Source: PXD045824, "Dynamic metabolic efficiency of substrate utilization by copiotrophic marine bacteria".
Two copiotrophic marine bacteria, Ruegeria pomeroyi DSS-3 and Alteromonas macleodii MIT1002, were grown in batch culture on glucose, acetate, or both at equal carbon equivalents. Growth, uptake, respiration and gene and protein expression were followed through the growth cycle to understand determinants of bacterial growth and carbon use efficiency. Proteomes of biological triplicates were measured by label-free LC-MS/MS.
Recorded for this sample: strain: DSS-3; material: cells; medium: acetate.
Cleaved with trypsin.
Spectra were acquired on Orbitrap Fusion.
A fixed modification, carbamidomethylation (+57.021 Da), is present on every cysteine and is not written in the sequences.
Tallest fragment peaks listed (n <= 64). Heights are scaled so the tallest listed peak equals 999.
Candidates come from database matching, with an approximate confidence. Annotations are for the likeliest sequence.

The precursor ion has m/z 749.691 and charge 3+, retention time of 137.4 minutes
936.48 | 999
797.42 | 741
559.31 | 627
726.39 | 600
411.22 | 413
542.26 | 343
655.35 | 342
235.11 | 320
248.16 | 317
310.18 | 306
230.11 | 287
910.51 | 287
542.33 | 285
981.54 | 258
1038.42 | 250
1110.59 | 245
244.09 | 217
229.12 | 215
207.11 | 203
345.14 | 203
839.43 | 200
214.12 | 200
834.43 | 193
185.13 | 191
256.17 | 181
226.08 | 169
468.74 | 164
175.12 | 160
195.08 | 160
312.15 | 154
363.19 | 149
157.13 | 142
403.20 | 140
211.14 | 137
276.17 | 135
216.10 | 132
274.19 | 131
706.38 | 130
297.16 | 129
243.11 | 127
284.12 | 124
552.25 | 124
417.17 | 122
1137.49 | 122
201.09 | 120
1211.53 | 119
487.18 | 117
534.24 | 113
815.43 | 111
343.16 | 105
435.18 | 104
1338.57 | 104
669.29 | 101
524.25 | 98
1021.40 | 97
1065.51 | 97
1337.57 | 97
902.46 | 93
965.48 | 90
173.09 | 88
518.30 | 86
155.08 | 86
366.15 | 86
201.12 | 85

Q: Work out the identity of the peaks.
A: y2+ at 310.18, y3+ at 411.22, y4+ at 542.26, y5+ at 655.35, y6+ at 726.39, y7+ at 797.42, y8+ at 910.51, y9+ at 981.54, y10+ at 1110.59, b2+ at 235.11, b3+ at 366.15, b5+ at 552.25, b9+ at 1038.42, b10+ at 1137.49, b12+ at 1337.57, y4-H2O+ at 524.25, b5-H2O+ at 534.24, b9-NH3+ at 1021.40, a2+ at 207.11, internal-AL-CO at 157.13, internal-EA-CO at 173.09, internal-AL at 185.13, internal-EA at 201.09, internal-EV-CO at 201.12, internal-VN at 214.12, internal-QD-CO at 216.10, internal-EV at 229.12, internal-NQ at 243.11, internal-QD at 244.09, internal-ALA at 256.17, internal-NQDE at 487.18, b12+ 13C at 1338.57

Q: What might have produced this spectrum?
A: YAMSVNQDEVEALAALMTYK, probability 98%

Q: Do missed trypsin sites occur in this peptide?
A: No missed sites.

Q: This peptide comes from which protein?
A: Glutamate dehydrogenase (SPO1743, Q5LSM4, Ruegeria pomeroyi), residues 76 to 95.